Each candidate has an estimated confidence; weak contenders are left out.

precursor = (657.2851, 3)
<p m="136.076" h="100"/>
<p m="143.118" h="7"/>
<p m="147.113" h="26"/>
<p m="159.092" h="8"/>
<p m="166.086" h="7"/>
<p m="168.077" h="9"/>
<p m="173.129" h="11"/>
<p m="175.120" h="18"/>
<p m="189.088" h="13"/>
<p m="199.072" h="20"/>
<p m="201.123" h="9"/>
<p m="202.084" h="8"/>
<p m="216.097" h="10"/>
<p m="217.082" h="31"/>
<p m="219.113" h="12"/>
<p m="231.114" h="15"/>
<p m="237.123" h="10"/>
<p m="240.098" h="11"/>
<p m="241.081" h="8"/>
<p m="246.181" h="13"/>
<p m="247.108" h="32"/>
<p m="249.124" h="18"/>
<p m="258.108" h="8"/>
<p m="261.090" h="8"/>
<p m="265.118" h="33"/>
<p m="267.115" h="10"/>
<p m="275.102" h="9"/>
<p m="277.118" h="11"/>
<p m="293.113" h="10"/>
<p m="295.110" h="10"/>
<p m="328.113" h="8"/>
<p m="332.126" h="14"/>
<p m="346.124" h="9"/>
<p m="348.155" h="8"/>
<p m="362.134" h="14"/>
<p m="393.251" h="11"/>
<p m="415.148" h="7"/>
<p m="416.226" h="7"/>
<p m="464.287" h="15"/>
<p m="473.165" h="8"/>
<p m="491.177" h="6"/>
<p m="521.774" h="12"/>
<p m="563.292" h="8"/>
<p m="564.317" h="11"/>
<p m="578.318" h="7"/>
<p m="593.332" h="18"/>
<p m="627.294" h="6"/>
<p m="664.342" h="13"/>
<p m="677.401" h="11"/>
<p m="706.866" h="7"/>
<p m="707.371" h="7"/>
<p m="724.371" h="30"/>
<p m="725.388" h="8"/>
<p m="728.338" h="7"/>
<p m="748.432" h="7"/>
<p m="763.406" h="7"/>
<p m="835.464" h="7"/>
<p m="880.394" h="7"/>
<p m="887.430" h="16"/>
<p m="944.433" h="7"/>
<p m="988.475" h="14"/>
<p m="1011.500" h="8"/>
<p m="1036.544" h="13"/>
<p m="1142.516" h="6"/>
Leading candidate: EYSESEEQTYMEAFVK 99%
Monoisotopic mass: 1968.8299 Da; Explained intensity: 42%; Cleavages seen: 9 of 15; Source protein: Cathepsin L-like (cpl-1, O45734); Position in protein: 42-57; Observed mass: 1968.833 Da
Annotated peaks:
  147.113 y1
  246.181 y2
  393.251 y3
  464.287 y4
  593.332 y5
  724.371 y6
  887.430 y7
  988.475 y8
  293.113 b2
  275.102 b2-H2O
  362.134 b3-H2O
  491.177 b4-H2O
  265.118 a2
  328.113 internal-ESE-H2O
  332.126 internal-MEA
  346.124 internal-ESE
  348.155 internal-EAF
  136.076 imm(Y)

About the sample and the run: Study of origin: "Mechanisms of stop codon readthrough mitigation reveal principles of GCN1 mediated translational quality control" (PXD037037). The study's record names Caenorhabditis elegans and Homo sapiens. Proteins were subjected to digestion with trypsin. Fragment spectra were generated by HCD and measured on Q Exactive HF.